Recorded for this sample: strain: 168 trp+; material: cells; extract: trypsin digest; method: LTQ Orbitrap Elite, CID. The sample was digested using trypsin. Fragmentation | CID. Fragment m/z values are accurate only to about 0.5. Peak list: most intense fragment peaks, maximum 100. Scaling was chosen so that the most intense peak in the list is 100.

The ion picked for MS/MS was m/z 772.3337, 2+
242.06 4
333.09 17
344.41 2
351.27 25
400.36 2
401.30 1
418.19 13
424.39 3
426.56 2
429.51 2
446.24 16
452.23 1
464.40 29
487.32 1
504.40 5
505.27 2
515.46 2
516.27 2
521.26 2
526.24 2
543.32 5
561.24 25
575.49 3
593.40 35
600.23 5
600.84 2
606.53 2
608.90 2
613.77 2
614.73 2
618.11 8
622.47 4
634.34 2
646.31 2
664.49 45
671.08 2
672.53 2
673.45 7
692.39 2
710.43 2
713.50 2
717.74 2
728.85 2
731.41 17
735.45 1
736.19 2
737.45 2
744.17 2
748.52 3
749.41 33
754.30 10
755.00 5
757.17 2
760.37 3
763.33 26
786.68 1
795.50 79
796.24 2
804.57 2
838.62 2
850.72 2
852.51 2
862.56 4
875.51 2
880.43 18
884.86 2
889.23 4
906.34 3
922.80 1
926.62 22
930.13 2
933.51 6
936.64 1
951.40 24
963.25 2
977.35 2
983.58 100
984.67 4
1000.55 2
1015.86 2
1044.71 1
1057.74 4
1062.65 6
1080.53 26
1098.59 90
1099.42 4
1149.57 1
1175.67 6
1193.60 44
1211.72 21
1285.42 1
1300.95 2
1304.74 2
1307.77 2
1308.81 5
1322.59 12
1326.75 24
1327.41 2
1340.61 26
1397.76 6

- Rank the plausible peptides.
  GC[+57.0215]DLDGMMAEIFGK, 99%

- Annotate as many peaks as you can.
  b3 = 333.09 | y3 = 351.27 | a4 = 418.19 | b4 = 446.24 | y4 = 464.40 | b5-18 = 543.32 | b5 = 561.24 | y5-18 = 575.49 | y5 = 593.40 | b6-18 = 600.23 | y11^2+ = 606.53 | y6 = 664.49 | b7-18 = 731.41 | y13^2+ = 744.17 | b7 = 749.41 | precursor-18^2+ = 763.33 | y7 = 795.50 | b8 = 880.43 | y8 = 926.62 | b9-18 = 933.51 | b9 = 951.40 | y9 = 983.58 | y9 iso1 = 984.67 | b10 = 1080.53 | y10 = 1098.59 | y10 iso1 = 1099.42 | b11-18 = 1175.67 | b11 = 1193.60 | y11 = 1211.72 | y12-18 = 1308.81 | b12-18 = 1322.59 | y12 = 1326.75 | b12 = 1340.61 | b13 = 1397.76

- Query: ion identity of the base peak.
  The annotation at m/z 983.58 is y9, which stands for the last 9 residues (GMMAEIFGK), charge 1+.